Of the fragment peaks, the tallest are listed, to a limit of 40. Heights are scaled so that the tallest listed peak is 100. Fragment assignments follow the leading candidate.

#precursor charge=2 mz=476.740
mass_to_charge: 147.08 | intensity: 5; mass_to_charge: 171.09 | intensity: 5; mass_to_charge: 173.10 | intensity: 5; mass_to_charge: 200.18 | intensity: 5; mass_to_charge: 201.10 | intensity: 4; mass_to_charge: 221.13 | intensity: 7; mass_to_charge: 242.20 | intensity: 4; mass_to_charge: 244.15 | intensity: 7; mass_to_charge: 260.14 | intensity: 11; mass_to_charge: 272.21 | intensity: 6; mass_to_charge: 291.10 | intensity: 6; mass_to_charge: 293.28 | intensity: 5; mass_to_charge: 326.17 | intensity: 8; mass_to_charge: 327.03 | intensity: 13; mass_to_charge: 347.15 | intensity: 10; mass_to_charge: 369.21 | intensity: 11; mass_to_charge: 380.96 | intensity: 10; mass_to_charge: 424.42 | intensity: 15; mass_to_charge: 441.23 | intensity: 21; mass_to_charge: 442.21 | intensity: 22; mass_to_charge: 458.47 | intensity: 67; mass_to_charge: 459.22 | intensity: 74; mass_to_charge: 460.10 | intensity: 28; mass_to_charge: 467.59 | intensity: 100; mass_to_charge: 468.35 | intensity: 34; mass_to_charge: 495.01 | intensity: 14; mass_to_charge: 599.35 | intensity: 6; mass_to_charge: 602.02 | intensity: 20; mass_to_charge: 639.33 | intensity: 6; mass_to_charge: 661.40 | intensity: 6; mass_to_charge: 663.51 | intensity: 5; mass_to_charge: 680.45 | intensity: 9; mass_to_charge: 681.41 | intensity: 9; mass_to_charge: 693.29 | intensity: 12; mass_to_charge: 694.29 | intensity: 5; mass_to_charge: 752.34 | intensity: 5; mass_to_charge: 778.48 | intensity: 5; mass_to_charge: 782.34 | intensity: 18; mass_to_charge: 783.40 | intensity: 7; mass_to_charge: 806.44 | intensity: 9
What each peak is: 171.09 (b1), 244.15 (a2), 467.59 (precursor-H2O(2+)), 778.48 (b6), 782.34 (y6), 783.40 (y6 isotope)
Proposed peptides:
1) (cam)-LTYVEDR, probability 0.40
2) VATFQDGSK, probability 0.10

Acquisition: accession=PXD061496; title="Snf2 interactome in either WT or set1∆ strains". Biological source: Saccharomyces cerevisiae. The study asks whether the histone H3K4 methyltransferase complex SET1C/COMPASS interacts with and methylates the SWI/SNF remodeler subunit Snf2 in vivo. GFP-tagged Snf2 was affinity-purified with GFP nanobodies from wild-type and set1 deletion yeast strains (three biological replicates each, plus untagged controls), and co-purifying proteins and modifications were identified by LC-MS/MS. The sample: material: Snf2-GFP affinity purification; extract: GFP nanobody pull-down, in-gel trypsin digest. The proteins were cleaved with trypsin. The experiment used Orbitrap Fusion as its mass spectrometer. Expect fragment mass errors of up to 0.5 m/z.